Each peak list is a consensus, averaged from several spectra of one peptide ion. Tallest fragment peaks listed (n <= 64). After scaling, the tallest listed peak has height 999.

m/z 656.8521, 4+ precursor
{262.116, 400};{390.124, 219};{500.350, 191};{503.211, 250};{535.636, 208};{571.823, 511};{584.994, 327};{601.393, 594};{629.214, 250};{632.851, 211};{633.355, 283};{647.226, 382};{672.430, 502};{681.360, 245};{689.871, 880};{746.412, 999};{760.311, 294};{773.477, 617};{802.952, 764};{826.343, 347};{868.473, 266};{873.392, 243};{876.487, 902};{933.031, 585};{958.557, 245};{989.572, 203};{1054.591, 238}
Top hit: EQMEEILFLINTSHRPVALQQK [very likely]
Modifications: none
Labelled peaks: 390.124 -> internal MEE; 503.211 -> internal MEEI; 535.636 -> y14+++; 629.214 -> b5-H2O; 632.851 -> y11++; 633.355 -> y11++ isotope; 647.226 -> b5; 681.360 -> y12-NH3++; 689.871 -> y12++; 746.412 -> y13++; 760.311 -> b6; 802.952 -> y14++; 873.392 -> b7; 876.487 -> y15++; 933.031 -> y16++; 989.572 -> y17++

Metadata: Organism: Zea mays. The method of fragmentation was CID.